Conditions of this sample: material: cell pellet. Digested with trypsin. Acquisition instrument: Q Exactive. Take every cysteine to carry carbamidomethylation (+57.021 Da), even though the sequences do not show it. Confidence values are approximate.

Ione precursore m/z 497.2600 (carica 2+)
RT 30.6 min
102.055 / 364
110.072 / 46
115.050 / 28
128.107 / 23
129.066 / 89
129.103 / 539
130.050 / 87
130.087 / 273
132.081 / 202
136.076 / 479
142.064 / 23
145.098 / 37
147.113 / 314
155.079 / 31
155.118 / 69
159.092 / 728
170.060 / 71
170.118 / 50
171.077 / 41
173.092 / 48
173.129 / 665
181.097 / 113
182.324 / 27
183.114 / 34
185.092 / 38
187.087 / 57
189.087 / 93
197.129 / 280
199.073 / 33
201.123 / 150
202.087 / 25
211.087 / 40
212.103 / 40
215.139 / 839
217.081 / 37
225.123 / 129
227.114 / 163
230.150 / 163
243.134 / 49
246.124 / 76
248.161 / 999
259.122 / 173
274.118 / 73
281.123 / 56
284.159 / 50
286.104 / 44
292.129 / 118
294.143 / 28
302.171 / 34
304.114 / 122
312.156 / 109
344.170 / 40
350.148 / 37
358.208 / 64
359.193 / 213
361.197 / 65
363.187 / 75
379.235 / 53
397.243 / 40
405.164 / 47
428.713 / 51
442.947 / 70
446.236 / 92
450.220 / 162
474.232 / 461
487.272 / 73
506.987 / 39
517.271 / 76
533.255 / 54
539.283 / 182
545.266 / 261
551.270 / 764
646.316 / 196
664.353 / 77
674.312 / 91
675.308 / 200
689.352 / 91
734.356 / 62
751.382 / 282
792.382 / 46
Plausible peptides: {"ELSITSDTK": "99%"}
Mods: none
Calculated monoisotopic mass: 992.5026 Da
Share of listed intensity explained: 45%
Cleavages seen: 7 of 8
Protein match: YbbR-like protein (HMPREF9195_01826, A0AA87NRL3)
Position in protein: 240-248
Observed mass: 992.505 Da
Stretches of unproven order: E1-L2
Labelled peaks:
| m/z | ion |
|---|---|
| 248.161 | y2 |
| 215.139 | a2 |
| 551.270 | y5 |
| 129.103 | y1-18 |
| 102.055 | a1 |
| 147.113 | y1 |
| 751.382 | y7 |
| 130.087 | y1-17 |
| 230.150 | y2-18 |
| 450.220 | y4 |
| 225.123 | b2-18 |
| 304.114 | int. TSD |
| 312.156 | b3-18 |
| 664.353 | y6 |
| 363.187 | y3 |
| 734.356 | y7-17 |
| 533.255 | y5-18 |
| 243.134 | b2 |
| 405.164 | int. TSDT |
| 286.104 | int. TSD-18 |
| 302.171 | a3 |
Probably mixed in: SRTEAESWYQTK, 3+, precursor 495.91. Ions: b4 474.232, y4 539.283, b5 545.266, b6 674.312